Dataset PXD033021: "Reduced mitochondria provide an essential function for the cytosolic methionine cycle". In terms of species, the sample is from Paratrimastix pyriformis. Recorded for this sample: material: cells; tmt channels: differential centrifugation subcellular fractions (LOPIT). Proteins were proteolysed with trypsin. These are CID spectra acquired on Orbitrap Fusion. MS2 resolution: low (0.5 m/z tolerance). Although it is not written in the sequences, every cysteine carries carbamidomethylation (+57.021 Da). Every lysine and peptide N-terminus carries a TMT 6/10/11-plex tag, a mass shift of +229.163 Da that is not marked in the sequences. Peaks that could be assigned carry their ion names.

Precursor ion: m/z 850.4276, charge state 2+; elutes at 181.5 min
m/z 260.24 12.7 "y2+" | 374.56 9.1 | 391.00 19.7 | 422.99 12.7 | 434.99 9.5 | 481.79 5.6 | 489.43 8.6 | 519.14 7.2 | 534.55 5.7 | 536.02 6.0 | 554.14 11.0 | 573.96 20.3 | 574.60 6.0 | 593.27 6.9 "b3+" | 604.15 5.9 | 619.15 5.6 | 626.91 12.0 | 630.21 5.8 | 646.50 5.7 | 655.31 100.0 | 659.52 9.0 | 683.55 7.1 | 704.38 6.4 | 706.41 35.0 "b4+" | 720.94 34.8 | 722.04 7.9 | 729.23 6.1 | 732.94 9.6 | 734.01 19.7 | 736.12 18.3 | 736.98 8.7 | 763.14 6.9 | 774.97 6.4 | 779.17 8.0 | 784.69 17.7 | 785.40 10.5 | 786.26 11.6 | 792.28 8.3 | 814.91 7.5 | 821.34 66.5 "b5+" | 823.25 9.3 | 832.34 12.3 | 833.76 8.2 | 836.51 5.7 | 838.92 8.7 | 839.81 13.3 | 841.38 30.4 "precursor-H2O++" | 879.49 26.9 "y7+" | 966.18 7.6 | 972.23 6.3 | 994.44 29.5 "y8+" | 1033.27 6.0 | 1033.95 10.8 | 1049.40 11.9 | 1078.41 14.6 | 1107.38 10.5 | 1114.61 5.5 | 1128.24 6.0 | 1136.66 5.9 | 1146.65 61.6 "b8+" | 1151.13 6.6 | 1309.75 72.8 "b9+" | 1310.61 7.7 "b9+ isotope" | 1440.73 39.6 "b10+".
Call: DTFLDPDLYMQL
How sure: very strong, 99%
Could also be: nothing close
Mass error: +1.7 ppm
Bonds covered: 6 of 11
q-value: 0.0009
Organism: Paratrimastix pyriformis
Residues the ladder does not order: D1-F3, P6-L8, Q11-L12